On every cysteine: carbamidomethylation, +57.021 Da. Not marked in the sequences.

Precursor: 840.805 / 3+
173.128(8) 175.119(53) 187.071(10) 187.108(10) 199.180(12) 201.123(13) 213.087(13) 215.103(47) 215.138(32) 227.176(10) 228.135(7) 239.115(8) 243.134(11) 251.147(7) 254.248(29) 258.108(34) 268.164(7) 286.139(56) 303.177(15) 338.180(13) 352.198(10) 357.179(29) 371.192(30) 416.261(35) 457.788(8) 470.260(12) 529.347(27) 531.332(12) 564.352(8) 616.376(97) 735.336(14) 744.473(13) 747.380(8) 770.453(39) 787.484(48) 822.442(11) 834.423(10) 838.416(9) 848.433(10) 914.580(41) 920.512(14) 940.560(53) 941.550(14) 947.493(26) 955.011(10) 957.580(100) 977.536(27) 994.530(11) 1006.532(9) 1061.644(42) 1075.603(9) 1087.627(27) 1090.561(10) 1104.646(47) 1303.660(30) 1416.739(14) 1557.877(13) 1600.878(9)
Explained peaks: y1 (175.119); y2 (303.177); y3 (416.261); y4 (529.347); y5 (616.376); y6 (787.484); y8 (957.580); y9 (1104.646); y14 (1600.878); b2 (215.103); b3 (286.139); b4 (357.179); b5 (470.260); b9 (920.512); b10 (977.536); b13 (1303.660); b14 (1416.739); y6-NH3 (770.453); y8-NH3 (940.560); y9-NH3 (1087.627); a2 (187.108); internal VT-CO (173.128); internal DA (187.071); internal LL-CO (199.180); internal VT (201.123); internal PD (213.087); internal LL (227.176); internal NL (228.135); internal TH (239.115); internal HL (251.147); internal DAA (258.108); internal LGP (268.164); internal VTH (338.180); internal THL (352.198); internal DAAL (371.192)
Possible peptides: {"VDAALVTHLGPDNLFGLK[+43.0058]SLLQR": "90%"}
Mods: carbamylation on K18 | Formula: C113H186N32O33 | Theoretical neutral mass: 2519.3860 Da | Matched intensity: 73% | Bond coverage: 15 of 22 | Protein's organism: Dreissena polymorpha

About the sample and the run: Species of origin: Dreissena polymorpha. Proteolytic enzyme: trypsin. Which instrument? Q Exactive.